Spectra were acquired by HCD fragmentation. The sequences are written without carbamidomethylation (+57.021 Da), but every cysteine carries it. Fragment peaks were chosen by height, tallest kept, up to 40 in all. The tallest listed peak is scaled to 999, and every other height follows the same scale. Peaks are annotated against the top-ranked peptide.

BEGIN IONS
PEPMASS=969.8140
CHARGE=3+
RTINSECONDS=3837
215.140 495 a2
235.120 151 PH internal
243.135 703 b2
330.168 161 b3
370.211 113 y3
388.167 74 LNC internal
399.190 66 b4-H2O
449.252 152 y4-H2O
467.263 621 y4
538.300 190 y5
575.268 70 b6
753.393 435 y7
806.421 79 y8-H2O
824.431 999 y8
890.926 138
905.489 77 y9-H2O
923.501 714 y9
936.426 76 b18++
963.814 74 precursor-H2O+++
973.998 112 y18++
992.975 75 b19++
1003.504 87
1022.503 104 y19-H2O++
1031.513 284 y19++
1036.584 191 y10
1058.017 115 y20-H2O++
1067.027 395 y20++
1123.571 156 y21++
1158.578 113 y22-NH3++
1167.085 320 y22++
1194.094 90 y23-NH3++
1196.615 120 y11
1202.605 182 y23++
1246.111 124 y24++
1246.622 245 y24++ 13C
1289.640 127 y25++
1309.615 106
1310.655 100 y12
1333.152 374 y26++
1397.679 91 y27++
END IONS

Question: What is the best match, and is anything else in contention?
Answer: IESSSASLAN(deam)GHTLDLNCLVASQAPHTI
Confidence in the match: 99%

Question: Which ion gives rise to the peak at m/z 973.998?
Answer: The ion y18++ gives the peak at m/z 973.998; it corresponds to the last 18 residues (GHTLDLNCLVASQAPHTI), charge 2+.